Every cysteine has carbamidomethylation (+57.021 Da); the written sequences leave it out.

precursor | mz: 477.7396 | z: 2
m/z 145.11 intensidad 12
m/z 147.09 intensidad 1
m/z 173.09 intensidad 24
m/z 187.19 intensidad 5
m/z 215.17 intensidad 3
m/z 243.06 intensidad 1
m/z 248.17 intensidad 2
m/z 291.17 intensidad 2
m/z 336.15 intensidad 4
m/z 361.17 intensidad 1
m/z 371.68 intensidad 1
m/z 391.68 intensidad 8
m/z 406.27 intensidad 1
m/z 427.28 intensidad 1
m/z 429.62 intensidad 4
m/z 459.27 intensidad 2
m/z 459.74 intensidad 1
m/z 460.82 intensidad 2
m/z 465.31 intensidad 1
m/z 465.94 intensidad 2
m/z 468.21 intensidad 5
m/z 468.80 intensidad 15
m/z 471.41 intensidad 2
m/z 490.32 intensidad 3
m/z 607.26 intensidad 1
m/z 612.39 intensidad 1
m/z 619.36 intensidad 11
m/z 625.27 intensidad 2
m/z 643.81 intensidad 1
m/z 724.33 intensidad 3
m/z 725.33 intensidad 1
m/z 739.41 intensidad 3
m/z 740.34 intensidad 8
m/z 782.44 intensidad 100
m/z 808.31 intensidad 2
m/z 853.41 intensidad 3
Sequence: TAYEELTK (prob. 99%)
Modified residues: none; Theoretical neutral mass: 953.4706 Da; Precursor mass error: -6.2 ppm; Bonds covered: 6 of 7; Organism: Prymnesium parvum; Neutral mass: 953.465 Da
Interpreted peaks:
m/z 145.11: a2
m/z 147.09: y1
m/z 173.09: b2
m/z 248.17: y2
m/z 336.15: b3
m/z 391.68: y6++
m/z 468.80: parent-H2O++
m/z 490.32: y4
m/z 619.36: y5
m/z 782.44: y6
m/z 808.31: b7
m/z 853.41: y7

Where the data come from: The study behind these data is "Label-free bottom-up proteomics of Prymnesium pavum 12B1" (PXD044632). Taxonomy: Prymnesium parvum. Conditions of this sample: strain: 12B1; material: lyophilized cell pellet; extract: tryptic peptides (urea/SDS lysate). The proteins underwent trypsin digestion. How were the spectra acquired? On Orbitrap Fusion, using CID. Expect fragment mass errors of up to 0.5 m/z.